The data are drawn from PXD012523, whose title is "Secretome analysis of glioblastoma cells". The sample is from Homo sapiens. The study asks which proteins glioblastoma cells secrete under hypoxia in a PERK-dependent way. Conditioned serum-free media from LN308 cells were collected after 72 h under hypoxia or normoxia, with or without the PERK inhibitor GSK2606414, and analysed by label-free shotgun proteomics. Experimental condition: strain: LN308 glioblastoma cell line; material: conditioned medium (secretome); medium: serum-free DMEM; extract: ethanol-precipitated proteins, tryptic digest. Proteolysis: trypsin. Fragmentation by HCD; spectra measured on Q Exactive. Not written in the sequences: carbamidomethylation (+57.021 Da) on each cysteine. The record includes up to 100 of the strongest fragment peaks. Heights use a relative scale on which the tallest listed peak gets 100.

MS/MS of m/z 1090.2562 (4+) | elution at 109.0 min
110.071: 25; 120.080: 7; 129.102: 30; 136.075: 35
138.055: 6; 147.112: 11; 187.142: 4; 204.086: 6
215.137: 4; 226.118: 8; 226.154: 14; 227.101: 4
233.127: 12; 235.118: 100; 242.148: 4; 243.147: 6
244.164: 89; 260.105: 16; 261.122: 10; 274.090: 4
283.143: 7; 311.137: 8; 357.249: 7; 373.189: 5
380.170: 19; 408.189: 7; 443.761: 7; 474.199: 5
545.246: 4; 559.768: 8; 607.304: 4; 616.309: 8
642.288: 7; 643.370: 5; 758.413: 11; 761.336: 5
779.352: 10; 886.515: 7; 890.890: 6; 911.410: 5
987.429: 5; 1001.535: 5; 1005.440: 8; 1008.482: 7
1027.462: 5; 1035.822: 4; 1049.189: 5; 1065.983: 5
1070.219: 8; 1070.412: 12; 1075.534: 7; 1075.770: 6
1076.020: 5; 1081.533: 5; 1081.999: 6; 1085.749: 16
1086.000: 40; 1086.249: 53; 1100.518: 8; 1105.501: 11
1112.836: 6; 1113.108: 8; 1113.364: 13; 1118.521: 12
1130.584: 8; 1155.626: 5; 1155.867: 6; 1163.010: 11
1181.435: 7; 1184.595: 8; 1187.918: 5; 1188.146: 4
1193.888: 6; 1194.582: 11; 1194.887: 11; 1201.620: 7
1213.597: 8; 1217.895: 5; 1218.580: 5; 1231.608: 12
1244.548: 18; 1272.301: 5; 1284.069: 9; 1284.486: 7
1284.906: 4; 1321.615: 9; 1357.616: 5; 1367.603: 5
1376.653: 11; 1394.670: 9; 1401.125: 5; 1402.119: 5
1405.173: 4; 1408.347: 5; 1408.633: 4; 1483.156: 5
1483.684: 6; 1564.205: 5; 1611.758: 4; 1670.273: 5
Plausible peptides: {"HPYFYAPELLYYANKYN(deam)GVFQECCQAEDKGACLLPK": "almost certain"}
Modifications: deamidation on N17 | Formula: C199H285N47O58S3 | Precursor error: -0.0 ppm | Bond coverage: 20 of 35 | Organism: Bos taurus | Order not fixed by the main ion series: H1-P2, Y3-F4, Y5-A6, P7-E8, A13-K15, G18-V19, F20-Q25, G30-L33
Fragment assignments:
- imm(H), 110.071
- imm(F), 120.080
- y1-18, 129.102
- imm(Y), 136.075
- y1, 147.112
- y2-18, 226.154
- int PE, 227.101
- int PY-28, 233.127
- b2, 235.118
- y2, 244.164
- int PY, 261.122
- int YF-28, 283.143
- int YF, 311.137
- y3, 357.249
- b3-18, 380.170
- int PYF, 408.189
- y8^2, 443.761
- int YFY, 474.199
- b4, 545.246
- b9^2, 559.768
- b10-18^2, 607.304
- b10^2, 616.309
- int PYFYA, 642.288
- y7, 758.413
- b6-18, 761.336
- b6, 779.352
- y8, 886.515
- b8-18, 987.429
- y9, 1001.535
- b8, 1005.440
- b16-18^2, 1008.482
- y17^2, 1027.462
- parent-18^4, 1085.749
- parent-17^4, 1086.000
- parent-17^4+i, 1086.249
- b9-18, 1100.518
- y19^2, 1105.501
- b9, 1118.521
- y10, 1130.584
- y20^2, 1163.010
- y11-17, 1184.595
- y30^3, 1193.888
- y11, 1201.620
- b10-18, 1213.597
- b10, 1231.608
- y21^2, 1244.548
- b11-18, 1376.653
- b11, 1394.670
- y24^2, 1401.125
- y26^2, 1564.205